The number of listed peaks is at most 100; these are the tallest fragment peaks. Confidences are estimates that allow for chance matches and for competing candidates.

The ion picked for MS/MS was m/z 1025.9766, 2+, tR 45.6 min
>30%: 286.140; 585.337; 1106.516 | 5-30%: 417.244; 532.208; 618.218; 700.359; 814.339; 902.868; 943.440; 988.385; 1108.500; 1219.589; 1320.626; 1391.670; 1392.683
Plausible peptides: {"LGDMDQATIYNEDPAAQAK": "secure, 99%"}
Formula: C86H135N23O33S | Monoisotopic mass: 2049.9313 Da | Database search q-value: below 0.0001 | Species: Brucella abortus | Observed mass: 2049.939 Da
Peak labels: 585.34 y6 | 1106.52 y10 | 286.14 b3 | 1320.63 y12 | 1219.59 y11 | 943.44 y9 | 532.21 b5 | 814.34 b8-H2O | 1108.50 b10 | 1392.68 y13 13C | 1391.67 y13 | 700.36 y7 | 417.24 y4

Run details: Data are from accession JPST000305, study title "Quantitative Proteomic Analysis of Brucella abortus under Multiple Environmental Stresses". Source species: Brucella abortus. Sample conditions: strain: 104-M; material: cells. The proteins were cleaved with trypsin. Acquisition instrument: Q Exactive.